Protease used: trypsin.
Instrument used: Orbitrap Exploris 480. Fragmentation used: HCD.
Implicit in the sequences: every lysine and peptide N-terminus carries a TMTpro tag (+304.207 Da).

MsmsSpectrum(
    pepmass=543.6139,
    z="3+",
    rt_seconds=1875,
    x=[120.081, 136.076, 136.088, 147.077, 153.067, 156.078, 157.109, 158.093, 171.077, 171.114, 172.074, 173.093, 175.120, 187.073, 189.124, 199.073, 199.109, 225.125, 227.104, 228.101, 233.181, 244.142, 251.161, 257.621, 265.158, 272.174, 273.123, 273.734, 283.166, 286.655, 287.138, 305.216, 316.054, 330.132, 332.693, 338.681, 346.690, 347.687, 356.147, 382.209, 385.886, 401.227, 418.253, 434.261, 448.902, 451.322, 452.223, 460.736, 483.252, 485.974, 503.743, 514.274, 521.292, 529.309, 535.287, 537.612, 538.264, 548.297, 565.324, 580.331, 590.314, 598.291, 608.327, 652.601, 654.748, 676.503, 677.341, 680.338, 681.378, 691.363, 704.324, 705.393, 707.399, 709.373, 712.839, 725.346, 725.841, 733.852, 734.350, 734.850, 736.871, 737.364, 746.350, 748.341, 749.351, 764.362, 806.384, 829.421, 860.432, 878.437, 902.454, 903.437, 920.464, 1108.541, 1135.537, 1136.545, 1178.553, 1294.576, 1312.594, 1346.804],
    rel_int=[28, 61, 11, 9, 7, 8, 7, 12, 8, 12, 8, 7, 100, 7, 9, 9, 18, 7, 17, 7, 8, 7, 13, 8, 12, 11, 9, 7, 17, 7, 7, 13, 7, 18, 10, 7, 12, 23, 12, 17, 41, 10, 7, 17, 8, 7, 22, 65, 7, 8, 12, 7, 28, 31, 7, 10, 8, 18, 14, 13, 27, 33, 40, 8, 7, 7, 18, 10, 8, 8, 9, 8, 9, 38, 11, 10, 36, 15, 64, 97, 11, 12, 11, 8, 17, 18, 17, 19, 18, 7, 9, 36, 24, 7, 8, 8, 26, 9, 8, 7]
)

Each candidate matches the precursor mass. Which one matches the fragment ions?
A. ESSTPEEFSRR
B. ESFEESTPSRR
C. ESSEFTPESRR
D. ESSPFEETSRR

ESSTPEEFSRR, labeled A. For the b and y ions, the match counts are 13 for A, 6 for B, 8 for C and 7 for D.

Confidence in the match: 99%
Peak annotations: 175.120 y1; 460.736 y7++; 608.327 b3; 709.373 b4; 903.437 y7-NH3; 598.291 y10++; 521.292 b2; 120.081 imm(F); 590.314 b3-H2O; 1178.553 y10-NH3; 920.464 y7; 347.687 y5++; 452.223 y7-NH3++; 548.297 y4-NH3; 199.109 internal-TP; 677.341 y5-NH3; 806.384 y6-NH3; 283.166 y4++; 227.104 internal-PE; 434.261 b1; 565.324 y4; 580.331 a3; 305.216 whole tag; 356.147 internal-PEE; 171.114 internal-TP-CO; 158.093 y1-NH3; 746.350 internal-PEEFSR; 401.227 y3-NH3; 537.612 prec-H2O+++; 902.454 y7-H2O; 691.363 b4-H2O; 681.378 a4; 338.681 y5-H2O++; 1108.541 y9; 157.109 y1-H2O; 418.253 y3; 244.142 internal-SR